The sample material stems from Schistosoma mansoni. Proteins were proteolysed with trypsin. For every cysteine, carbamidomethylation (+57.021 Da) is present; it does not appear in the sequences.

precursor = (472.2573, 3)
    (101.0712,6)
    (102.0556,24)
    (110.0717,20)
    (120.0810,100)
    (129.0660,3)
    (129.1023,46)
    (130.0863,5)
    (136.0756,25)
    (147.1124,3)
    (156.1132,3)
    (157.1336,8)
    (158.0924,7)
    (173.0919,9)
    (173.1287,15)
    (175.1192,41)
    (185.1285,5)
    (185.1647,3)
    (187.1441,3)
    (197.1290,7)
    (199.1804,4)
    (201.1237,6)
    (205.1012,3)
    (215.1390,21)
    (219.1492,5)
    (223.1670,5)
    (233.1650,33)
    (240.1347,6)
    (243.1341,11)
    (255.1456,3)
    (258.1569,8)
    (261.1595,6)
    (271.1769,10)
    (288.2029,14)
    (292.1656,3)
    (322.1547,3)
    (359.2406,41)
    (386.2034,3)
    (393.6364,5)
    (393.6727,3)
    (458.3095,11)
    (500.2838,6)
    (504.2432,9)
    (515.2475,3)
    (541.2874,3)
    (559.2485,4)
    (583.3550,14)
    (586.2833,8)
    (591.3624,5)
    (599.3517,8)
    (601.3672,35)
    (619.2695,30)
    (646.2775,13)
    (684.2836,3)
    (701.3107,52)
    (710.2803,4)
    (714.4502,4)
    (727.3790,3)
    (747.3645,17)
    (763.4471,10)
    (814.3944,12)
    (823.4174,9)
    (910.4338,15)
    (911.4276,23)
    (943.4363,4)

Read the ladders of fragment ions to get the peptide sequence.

Precursor record: m/z 472.2573 | charge 3+ | neutral mass 1413.750 Da.

y series read C-terminus first; origin at water plus a proton (19.018):
y1 175.1192: +156.1014 = R
y2 288.2029: +113.0837 = L/I
y3 359.2406: +71.0377 = A
y5 601.3672: +242.1266 = a mass that would fit E + L/I, or K + N
y6 714.4502: +113.0830 = L/I
Delta mass, final y ion to intact peptide (MH+): 700.31 = a stretch of undetermined residues

The b ions, taken from the N-terminus, build up from a proton (1.007):
b? 386.2034: +385.1961 = a stretch of undetermined residues
b? 515.2475: +129.0441 = E
b? 586.2833: +71.0358 = A
b? 701.3107: +115.0274 = D
b? 814.3944: +113.0837 = L/I
b? 943.4363: +129.0419 = E

b 943.4363 plus y 359.2406 differs from the neutral mass plus two protons by 113.09 = L/I

Partial sequence: <385.1961>EADLELALR. Leu and Ile weigh the same, so both are written L.

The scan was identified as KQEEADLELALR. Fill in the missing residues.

385.1961 Da is KQE, whose residues add up to 385.196.
Calculated mass 1413.746 Da; observed 1413.750 Da.

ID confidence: 0.99
Peak annotations:
- 101.0712: Imm-Q
- 102.0556: Imm-E
- 120.0810: b2-H2O(2+)
- 157.1336: internal-LA-CO
- 158.0924: y1-NH3
- 175.1192: y1
- 185.1285: internal-LA
- 215.1390: internal-LE-CO
- 240.1347: b2-NH3
- 243.1341: internal-LE
- 271.1769: y2-NH3
- 288.2029: y2
- 359.2406: y3
- 386.2034: b3
- 515.2475: b4
- 583.3550: y5-H2O
- 586.2833: b5
- 601.3672: y5
- 684.2836: b6-NH3
- 701.3107: b6
- 714.4502: y6
- 814.3944: b7
- 943.4363: b8